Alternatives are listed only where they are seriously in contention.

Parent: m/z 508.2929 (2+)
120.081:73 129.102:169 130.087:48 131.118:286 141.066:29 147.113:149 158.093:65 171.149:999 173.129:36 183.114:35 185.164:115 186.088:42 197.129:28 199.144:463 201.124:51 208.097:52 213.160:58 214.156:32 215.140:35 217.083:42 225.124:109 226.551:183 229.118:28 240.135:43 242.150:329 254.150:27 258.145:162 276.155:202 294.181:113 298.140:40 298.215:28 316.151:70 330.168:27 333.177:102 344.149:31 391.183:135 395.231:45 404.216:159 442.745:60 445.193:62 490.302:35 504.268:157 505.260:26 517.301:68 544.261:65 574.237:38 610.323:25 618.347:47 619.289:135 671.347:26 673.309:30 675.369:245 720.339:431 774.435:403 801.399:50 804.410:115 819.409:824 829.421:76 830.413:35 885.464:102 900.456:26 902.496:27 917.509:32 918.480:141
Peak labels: y1 at 147.11; y2 at 276.16; y3 at 333.18; y4 at 404.22; y5 at 517.30; y6 at 618.35; y7 at 675.37; y8 at 774.44; y9 at 902.50; b2 at 242.15; y1-H2O at 129.10; y1-NH3 at 130.09; y2-H2O at 258.15; y3-NH3 at 316.15; y9-NH3 at 885.46; y9-H2O++ at 442.75; b2-NH3 at 225.12; a2 at 214.16
First choice: LQVGTIAGEK, 99%
Chemical formula: C44H78N12O15
Calculated monoisotopic mass: 1014.5710 Da
Matched intensity: 31%
Protein: Cytochrome b5 heme-binding domain-containing protein (FOMPIDRAFT_1059777, S8FIT0)
Further peaks fit a co-eluting peptide: VVVTDLDEK [z=2] - b2 at 199.14; b3 at 298.22; y3 at 391.18; y4 at 504.27; y6 at 720.34; y7 at 819.41; y8 at 918.48

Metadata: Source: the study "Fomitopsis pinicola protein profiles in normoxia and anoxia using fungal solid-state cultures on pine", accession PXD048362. The sample was sourced from Fomitopsis pinicola. Shotgun proteomics compared the brown-rot fungus Fomitopsis pinicola grown in solid-state culture on pine wood under normoxia (air) and anoxia (nitrogen). The aim was to characterise the molecular changes, including wood-degrading enzymes, induced by each atmosphere. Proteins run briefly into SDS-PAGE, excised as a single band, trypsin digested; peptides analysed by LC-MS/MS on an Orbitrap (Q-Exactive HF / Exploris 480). Digestion of the proteins employed trypsin. Spectra were acquired on Orbitrap Exploris 480.